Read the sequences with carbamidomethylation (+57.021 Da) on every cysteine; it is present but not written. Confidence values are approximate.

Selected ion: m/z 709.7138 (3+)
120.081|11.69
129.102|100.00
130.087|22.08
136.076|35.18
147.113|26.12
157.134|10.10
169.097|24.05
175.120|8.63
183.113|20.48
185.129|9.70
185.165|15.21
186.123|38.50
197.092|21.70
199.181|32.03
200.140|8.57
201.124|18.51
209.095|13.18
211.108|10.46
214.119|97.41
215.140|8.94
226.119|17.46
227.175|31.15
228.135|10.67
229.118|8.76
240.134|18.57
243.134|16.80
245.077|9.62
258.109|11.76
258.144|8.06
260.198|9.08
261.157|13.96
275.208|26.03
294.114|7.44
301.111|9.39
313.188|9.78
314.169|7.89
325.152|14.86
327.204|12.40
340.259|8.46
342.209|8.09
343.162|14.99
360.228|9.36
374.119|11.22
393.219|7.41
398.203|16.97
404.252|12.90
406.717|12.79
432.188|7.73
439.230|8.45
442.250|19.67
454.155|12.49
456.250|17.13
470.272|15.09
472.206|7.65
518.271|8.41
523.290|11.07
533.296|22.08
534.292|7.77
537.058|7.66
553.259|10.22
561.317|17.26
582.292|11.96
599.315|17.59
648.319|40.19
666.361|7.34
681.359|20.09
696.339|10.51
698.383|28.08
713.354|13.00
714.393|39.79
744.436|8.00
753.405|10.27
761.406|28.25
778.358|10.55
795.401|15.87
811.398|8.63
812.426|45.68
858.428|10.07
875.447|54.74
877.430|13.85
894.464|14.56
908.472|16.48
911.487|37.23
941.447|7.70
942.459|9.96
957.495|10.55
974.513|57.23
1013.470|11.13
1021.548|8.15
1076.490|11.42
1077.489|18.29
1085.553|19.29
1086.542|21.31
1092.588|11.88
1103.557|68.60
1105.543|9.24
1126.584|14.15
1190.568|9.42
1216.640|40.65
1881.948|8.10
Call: VNKQEVNVIEVNIDEEKK (confidence 0.99)
Calculated monoisotopic mass: 2126.1219 Da; Error: -1.1 ppm; Matched intensity: 61%; Backbone bonds with an ion: 15 of 17; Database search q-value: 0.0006; Neutral mass: 2126.120 Da; Residues whose order the peaks leave open: V1-N2, K3-Q4
Assignments: y1-H2O 129.102, y1-NH3 130.087, y1 147.113, a2 186.123, b2-NH3 197.092, int(NI-CO) 200.140, int(EV-CO) 201.124, int(EV-H2O) 211.108, b2 214.119, int(IE-CO) 215.140, int(NI) 228.135, int(EV) 229.118, int(IE) 243.134, int(DE) 245.077, int(QE) 258.109, y4-H2O(2+) 258.144, y2 275.208, int(VNV) 313.188, int(EVN-H2O) 325.152, int(NVI) 327.204, int(EVN) 343.162, int(DEE) 374.119, b7-NH3(2+) 398.203, y3 404.252, b7(2+) 406.717, b8(2+) 456.250, b4 470.272, int(NIDE) 472.206, y4 533.296, b5-NH3 582.292, b5 599.315, y5 648.319, b6-NH3 681.359, b6 698.383, y6 761.406, b7-NH3 795.401, b7 812.426, y7-NH3 858.428, y7 875.447, b8-NH3 894.464, b8 911.487, y8 974.513, y9-H2O 1085.553, y9 1103.557, y10 1216.640

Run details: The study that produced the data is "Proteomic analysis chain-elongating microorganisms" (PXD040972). Recorded for this sample: organism: Clostridium kluyveri-dominated enrichment culture; material: cell pellet; medium: mineral medium. Digestion enzyme: trypsin. Peptides were fragmented with HCD and the spectra were recorded on Q Exactive.